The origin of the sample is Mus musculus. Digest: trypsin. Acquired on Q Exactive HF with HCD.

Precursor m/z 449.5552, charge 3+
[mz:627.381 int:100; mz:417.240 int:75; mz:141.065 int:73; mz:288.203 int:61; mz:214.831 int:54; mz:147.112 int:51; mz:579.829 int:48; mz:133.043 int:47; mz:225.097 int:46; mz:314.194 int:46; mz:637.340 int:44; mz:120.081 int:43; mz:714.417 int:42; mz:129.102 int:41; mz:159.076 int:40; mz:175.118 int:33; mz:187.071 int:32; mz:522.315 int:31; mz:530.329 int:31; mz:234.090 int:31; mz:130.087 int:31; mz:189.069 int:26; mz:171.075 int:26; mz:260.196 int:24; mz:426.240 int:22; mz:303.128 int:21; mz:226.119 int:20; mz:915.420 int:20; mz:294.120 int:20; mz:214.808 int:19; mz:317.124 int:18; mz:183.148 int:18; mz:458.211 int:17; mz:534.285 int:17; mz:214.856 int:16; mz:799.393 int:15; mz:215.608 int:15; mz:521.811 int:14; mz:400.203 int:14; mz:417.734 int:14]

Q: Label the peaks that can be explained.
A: 175.118 y1 +R, 288.203 y2 +L, 417.240 y3 +E, 530.329 y4 +I, 627.381 y5 +P, 314.194 y5^2, 714.417 y6 +S, 426.240 y7^2 +H, 317.124 b5^2, 534.285 y9-18^2, 133.043 a1, 234.090 a2, 225.097 SH internal, 120.081 imm F

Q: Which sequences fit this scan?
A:
- C[+57.0215]TFSHSPIELR: secure

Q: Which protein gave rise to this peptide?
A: Cysteine-rich secretory protein 3 (Crisp3, Q03402), residues 80 to 90; the same sequence is also encoded elsewhere (other genes: 1).